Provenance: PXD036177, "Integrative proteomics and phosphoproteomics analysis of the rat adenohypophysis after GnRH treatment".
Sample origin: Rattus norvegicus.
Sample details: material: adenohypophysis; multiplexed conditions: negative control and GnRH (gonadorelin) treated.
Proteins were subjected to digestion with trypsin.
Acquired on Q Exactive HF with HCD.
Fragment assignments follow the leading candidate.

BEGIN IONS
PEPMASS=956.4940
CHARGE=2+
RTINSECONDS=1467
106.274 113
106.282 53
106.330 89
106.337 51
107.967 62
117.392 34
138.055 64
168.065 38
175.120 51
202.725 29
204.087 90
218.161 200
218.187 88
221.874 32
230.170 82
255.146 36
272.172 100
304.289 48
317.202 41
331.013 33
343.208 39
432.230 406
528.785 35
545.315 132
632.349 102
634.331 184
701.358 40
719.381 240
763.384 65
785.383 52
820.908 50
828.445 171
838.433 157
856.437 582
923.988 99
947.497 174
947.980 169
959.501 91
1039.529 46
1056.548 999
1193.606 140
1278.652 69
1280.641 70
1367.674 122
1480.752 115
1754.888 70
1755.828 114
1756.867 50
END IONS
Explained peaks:
175.120: y1 +R
272.172: y2 +P
343.208: y3 +A
634.331: y6 +GAY
763.384: y7 +E
959.501: y9 +PV
1056.548: y10 +P
528.785: y10(2+)
1193.606: y11 +H
1280.641: y12 +S
1367.674: y13 +S
1480.752: y14 +I
317.202: b1 +[TMT6plex]-S
432.230: b2 +D
545.315: b3 +I
632.349: b4 +S
719.381: b5 +S
856.437: b6 +H
1278.652: b10
785.383: b13(2+) +GAY
820.908: b14(2+) +A
255.146: y2-NH3
1039.529: y10-NH3
701.358: b5-H2O
838.433: b6-H2O
828.445: a6
947.497: p-H2O(2+)
947.980: p-NH3(2+)
230.170: cleaved tag
Suggested sequence: [TMT6plex]-SDISSHPPVEGAYAPR
Assignment confidence: firm
Precursor mass error: +2.4 ppm
Matched intensity: 77%
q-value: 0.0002
Taxon: Rattus norvegicus
Neutral mass: 1910.973 Da